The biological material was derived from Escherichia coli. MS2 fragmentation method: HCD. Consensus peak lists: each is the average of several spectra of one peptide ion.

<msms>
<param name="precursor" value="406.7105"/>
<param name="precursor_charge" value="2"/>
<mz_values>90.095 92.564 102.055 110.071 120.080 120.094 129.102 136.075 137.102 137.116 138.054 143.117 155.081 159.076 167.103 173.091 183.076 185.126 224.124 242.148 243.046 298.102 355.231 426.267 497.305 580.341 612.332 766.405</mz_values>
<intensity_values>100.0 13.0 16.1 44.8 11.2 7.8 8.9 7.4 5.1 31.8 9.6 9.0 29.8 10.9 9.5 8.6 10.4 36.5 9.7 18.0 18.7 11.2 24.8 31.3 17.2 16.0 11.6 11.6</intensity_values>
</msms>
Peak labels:
* 102.055 = a1
* 173.091 = a2
* 183.076 = b2-H2O
* 185.126 = y1
* 242.148 = y2
* 298.102 = b3-H2O
* 355.231 = y3
* 426.267 = y4
* 497.305 = y5
* 612.332 = y6
Best match: EADAALGR(+10) [99%]
Calculated mass: 811.4063 Da
Share of listed intensity explained: 34%
Source protein: Serine hydroxymethyltransferase (glyA, P0A825)
Location: 332-339
Taxon: Escherichia coli
Order not fixed by the main ion series: E1-A2